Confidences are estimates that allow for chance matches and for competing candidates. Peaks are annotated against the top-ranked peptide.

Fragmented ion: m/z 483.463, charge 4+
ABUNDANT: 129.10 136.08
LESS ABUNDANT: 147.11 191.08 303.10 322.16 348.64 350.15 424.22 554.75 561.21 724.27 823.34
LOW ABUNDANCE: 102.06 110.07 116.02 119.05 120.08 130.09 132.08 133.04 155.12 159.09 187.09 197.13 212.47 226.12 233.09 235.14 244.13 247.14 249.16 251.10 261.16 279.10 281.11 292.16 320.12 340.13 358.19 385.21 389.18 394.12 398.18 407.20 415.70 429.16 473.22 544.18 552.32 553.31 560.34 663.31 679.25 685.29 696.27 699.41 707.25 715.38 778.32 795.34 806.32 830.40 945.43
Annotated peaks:
- y1 +K, 147.11
- y2 +N, 261.16
- y3 +Y, 424.22
- y4 +K, 552.32
- y5 +Y, 715.38
- y5++, 358.19
- y6 +D, 830.40
- y6++, 415.70
- y7 +D, 945.43
- y7++, 473.22
- y8++ +Y, 554.75
- b4, 561.21
- b4++, 281.11
- b5 +Y, 724.27
- b6 +V, 823.34
- y1-H2O, 129.10
- y1-NH3, 130.09
- y2-NH3, 244.13
- b3-NH3, 429.16
- b4-NH3, 544.18
- b5-NH3, 707.25
- b6-NH3, 806.32
- a1, 133.04
- a5, 696.27
- a6, 795.34
- internal DY-CO, 251.10
- internal DY, 279.10
- internal YK, 292.16
- internal YDD, 394.12
- Imm-E, 102.06
- Imm-Y, 136.08
Putative peptide: C[+57.0215]ERDYVYDDYKYNK
ID confidence: 0.99
Modifications: carbamidomethylation on C1
Formula: C85H119N21O29S
Bonds covered: 10 of 13
Observed mass: 1929.823 Da

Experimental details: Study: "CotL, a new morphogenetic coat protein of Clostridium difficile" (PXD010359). Organism of origin: Clostridioides difficile 630. Conditions of this sample: strain: 630; material: spores; extract: total spore proteins, urea 8 M. Digested with trypsin. How were the spectra acquired? On Q Exactive HF, using HCD.